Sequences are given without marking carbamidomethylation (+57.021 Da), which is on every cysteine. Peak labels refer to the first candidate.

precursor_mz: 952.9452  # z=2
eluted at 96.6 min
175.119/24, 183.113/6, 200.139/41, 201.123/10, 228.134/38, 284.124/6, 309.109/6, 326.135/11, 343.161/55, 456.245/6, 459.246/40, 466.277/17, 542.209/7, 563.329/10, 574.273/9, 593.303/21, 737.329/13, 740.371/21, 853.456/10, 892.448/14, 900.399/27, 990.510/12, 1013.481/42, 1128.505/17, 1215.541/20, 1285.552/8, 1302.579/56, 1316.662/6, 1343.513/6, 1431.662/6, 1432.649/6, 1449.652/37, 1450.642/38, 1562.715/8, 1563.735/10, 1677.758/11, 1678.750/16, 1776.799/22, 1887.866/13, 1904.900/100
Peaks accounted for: 175.119 y1, 200.139 a2, 228.134 b2, 326.135 b3-NH3, 343.161 b3, 456.245 b4, 459.246 y3, 574.273 y4, 737.329 y5, 900.399 y6, 1013.481 y7, 1128.505 y8, 1215.541 y9, 1285.552 y10-NH3, 1302.579 y10, 1449.652 y11, 1562.715 y12, 1677.758 y13, 1678.750 y13 isotope
Best match: NIDIFSSDIYYDFHR - near certain
Elemental formula: C88H121N21O27; Error: +0.9 ppm; Share of listed intensity explained: 58%; Backbone bonds with an ion: 12 of 14; Protein: Peptidase M13 N-terminal domain-containing protein (g.31834, A0A1B6GFT8); Residues: 494-508; Precursor neutral mass: 1903.876 Da

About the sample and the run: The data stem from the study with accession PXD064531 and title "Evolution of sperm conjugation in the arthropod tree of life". The sample: organism: Cuerna striata; material: spermatostyles (pooled from several males); extract: SDS-PAGE gel slice, in-gel tryptic digest; fraction: gel slice 2. Digestion: trypsin. Instrument of acquisition: Orbitrap Fusion Lumos.